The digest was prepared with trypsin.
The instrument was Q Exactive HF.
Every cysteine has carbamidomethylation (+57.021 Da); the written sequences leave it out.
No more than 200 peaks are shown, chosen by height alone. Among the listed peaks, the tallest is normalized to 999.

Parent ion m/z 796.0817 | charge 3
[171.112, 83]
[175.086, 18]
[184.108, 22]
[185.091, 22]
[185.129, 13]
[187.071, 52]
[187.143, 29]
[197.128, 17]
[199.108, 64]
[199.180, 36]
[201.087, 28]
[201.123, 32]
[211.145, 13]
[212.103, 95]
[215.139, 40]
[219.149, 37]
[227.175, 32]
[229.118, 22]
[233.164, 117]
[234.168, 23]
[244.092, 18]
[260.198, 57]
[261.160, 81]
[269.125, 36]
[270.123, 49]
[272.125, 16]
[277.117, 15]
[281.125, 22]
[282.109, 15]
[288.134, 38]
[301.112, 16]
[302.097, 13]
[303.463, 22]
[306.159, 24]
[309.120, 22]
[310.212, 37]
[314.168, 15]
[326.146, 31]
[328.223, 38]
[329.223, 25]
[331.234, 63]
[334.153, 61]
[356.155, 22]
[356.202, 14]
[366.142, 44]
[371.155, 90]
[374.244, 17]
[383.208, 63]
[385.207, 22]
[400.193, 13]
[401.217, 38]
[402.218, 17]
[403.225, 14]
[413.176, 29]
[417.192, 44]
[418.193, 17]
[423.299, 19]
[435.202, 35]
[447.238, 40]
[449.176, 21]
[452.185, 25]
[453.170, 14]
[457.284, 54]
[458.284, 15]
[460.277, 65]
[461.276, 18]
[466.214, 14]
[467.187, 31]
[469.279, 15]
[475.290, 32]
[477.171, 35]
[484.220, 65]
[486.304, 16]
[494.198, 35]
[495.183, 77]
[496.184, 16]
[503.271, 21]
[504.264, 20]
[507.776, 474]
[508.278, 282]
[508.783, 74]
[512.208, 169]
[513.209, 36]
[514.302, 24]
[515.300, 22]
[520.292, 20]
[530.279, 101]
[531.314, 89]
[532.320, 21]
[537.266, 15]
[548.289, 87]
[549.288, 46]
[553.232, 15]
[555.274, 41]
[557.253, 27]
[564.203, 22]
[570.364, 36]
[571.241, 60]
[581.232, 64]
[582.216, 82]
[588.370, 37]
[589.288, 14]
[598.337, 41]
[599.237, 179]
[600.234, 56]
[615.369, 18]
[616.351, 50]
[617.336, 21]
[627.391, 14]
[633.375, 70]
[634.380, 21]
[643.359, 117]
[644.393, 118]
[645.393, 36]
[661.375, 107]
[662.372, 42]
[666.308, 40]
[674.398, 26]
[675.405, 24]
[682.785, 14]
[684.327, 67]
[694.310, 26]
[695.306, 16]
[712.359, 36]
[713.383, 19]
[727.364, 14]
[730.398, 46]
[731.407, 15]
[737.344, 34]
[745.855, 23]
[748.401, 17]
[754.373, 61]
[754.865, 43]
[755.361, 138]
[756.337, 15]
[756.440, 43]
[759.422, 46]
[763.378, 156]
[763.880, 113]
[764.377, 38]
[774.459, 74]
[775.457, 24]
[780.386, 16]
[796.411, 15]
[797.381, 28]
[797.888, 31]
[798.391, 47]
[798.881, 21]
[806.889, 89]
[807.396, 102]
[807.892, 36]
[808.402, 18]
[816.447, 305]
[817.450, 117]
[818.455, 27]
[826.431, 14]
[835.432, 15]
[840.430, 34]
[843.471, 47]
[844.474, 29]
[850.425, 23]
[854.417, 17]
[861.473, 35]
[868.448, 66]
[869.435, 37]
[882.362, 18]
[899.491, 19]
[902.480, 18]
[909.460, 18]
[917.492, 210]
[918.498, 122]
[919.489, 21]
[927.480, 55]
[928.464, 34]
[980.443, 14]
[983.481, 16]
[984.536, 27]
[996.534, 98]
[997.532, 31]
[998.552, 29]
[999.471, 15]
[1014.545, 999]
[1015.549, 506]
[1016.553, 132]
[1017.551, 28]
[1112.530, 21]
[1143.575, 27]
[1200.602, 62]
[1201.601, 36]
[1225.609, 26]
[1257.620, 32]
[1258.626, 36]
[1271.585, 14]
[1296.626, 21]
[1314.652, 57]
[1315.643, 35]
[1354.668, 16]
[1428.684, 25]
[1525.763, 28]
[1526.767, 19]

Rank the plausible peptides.
LFWTLLSPNGGGEPTGDLAEAIK
Chance of being right: 0.99

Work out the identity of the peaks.
171.112 -> int. PT-CO, 184.108 -> int. PN-CO, 185.091 -> int. SP, 185.129 -> int. LA, 187.071 -> int. GE, 187.143 -> int. TL-CO, 197.128 -> int. TL-H2O, 199.108 -> int. PT, 199.180 -> int. LL-CO, 201.087 -> int. AE, 201.123 -> int. LS, 212.103 -> int. PN, 215.139 -> int. TL, 227.175 -> int. LL, 229.118 -> int. DL, 233.164 -> a2, 234.168 -> a2 isotope, 244.092 -> int. GGE, 260.198 -> y2, 261.160 -> b2, 269.125 -> int. PNG, 270.123 -> int. WT-H2O, 272.125 -> int. AEA, 288.134 -> int. WT, 301.112 -> int. GGGE, 306.159 -> int. FW-CO, 310.212 -> int. TLL-H2O, 314.168 -> int. LAE, 326.146 -> int. PNGG, 328.223 -> int. TLL, 331.234 -> y3, 334.153 -> int. FW, 356.155 -> int. SPNG, 371.155 -> int. PTGD, 383.208 -> int. WTL-H2O, 385.207 -> int. LAEA, 401.217 -> int. WTL, 402.218 -> int. WTL isotope, 417.192 -> int. FWT-H2O, 418.193 -> int. FWT-H2O isotope, 435.202 -> int. FWT, 447.238 -> b3, 460.277 -> y4, 461.276 -> y4 isotope, 507.776 -> y10²⁺, 508.278 -> y10²⁺ isotope, 508.783 -> y10²⁺ 2nd isotope, 512.208 -> int. PNGGGE, 513.209 -> int. PNGGGE isotope, 514.302 -> int. WTLL, 520.292 -> a4, 530.279 -> b4-H2O, 531.314 -> y5, 532.320 -> y5 isotope, 548.289 -> b4, 549.288 -> b4 isotope, 555.274 -> int. PTGDLA, 633.375 -> a5, 634.380 -> a5 isotope, 643.359 -> b5-H2O, 644.393 -> y6, 645.393 -> y6 isotope, 661.375 -> b5, 754.373 -> y16-H2O²⁺, 754.865 -> y16-NH3²⁺, 756.440 -> b6-H2O, 759.422 -> y7, 763.378 -> y16²⁺, 763.880 -> y16²⁺ isotope, 764.377 -> y16²⁺ 2nd isotope, 774.459 -> b6, 775.457 -> b6 isotope, 797.888 -> y17-H2O²⁺, 798.391 -> y17-NH3²⁺, 806.889 -> y17²⁺, 807.396 -> y17²⁺ isotope, 807.892 -> y17²⁺ 2nd isotope, 816.447 -> y8, 817.450 -> y8 isotope, 818.455 -> y8 2nd isotope, 843.471 -> b7-H2O, 844.474 -> b7-H2O isotope, 854.417 -> y18-H2O²⁺, 861.473 -> b7, 899.491 -> y9-H2O, 917.492 -> y9, 918.498 -> y9 isotope, 996.534 -> y10-H2O, 997.532 -> y10-H2O isotope, 1014.545 -> y10, 1015.549 -> y10 isotope, 1016.553 -> y10 2nd isotope, 1017.551 -> y10 3rd isotope, 1143.575 -> y11, 1200.602 -> y12, 1201.601 -> y12 isotope, 1257.620 -> y13, 1258.626 -> y13 isotope, 1296.626 -> y14-H2O, 1314.652 -> y14, 1354.668 -> b13-H2O, 1428.684 -> y15, 1525.763 -> y16, 1526.767 -> y16 isotope

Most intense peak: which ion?
What appears at m/z 1014.545 is y10, namely the last 10 residues (PTGDLAEAIK), charge 1+.

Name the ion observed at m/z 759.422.
m/z: 759.422 | Ion: y7 | Description: the last 7 residues (DLAEAIK), charge 1+

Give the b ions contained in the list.
b2, b3, b4, b5, b6 and b7.

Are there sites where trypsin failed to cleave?
Zero missed sites.